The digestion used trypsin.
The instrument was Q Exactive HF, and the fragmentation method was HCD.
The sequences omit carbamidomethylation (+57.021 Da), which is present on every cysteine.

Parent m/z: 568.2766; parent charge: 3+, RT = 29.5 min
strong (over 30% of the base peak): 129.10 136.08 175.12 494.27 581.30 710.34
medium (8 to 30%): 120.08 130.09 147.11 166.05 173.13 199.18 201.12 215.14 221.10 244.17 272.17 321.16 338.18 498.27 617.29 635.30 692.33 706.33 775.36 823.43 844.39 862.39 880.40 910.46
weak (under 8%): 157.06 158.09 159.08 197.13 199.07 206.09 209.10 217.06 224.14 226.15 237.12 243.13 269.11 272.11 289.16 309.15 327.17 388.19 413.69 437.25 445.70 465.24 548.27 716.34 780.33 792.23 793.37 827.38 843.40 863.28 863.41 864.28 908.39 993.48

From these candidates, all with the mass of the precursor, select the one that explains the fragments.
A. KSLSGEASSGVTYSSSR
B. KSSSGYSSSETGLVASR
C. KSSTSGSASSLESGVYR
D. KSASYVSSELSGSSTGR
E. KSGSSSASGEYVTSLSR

C fits best. Matched b and y fragment ions: 1 for A, 1 for B, 14 for C, 1 for D and 2 for E.

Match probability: 99%
Peak identities:
y1: 175.12
y2: 338.18
y3: 437.25
y4: 494.27
y5: 581.30
y6: 710.34
y7: 823.43
y8: 910.46
b6: 548.27
b7: 635.30
b8: 706.33
b9: 793.37
b10: 880.40
b11: 993.48
y1-NH3: 158.09
y2-NH3: 321.16
y6-H2O: 692.33
b5-H2O²⁺: 237.12
b7-H2O: 617.29
b7-H2O²⁺: 309.15
b9-H2O: 775.36
b10-H2O: 862.39
int. SA: 159.08
int. SL-CO: 173.13
int. SL: 201.12
int. LE-CO: 215.14
int. LE: 243.13
Imm-Y: 136.08